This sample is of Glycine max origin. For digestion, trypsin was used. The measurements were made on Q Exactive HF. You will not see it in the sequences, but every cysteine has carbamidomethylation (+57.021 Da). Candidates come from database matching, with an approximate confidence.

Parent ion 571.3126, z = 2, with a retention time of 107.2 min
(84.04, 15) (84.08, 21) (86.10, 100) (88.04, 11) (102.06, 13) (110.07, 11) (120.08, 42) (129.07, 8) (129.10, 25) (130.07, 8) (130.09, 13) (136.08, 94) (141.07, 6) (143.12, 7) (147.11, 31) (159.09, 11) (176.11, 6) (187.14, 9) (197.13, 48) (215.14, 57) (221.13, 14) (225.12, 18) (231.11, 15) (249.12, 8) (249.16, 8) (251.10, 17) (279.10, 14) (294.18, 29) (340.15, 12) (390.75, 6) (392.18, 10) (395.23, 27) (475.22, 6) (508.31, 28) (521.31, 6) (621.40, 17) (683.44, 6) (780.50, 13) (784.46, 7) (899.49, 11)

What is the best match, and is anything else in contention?
ELDYILTFK (99%)

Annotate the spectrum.
y1 at 147.11; y2 at 294.18; y3 at 395.23; y4 at 508.31; y5 at 621.40; y6 at 784.46; y7 at 899.49; y1-H2O at 129.10; y1-NH3 at 130.09; b2-H2O at 225.12; b3-H2O at 340.15; a1 at 102.06; a2 at 215.14; internal-TF-CO at 221.13; internal-TF-H2O at 231.11; internal-TF at 249.12; internal-DY-CO at 251.10; internal-DY at 279.10; internal-LDY at 392.18; E-H2O immonium at 84.04; K-NH3 immonium at 84.08; L/I immonium at 86.10; D immonium at 88.04; F immonium at 120.08; Y immonium at 136.08

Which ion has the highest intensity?
The peak at m/z 86.10 is L/I immonium: the immonium ion of leucine or isoleucine.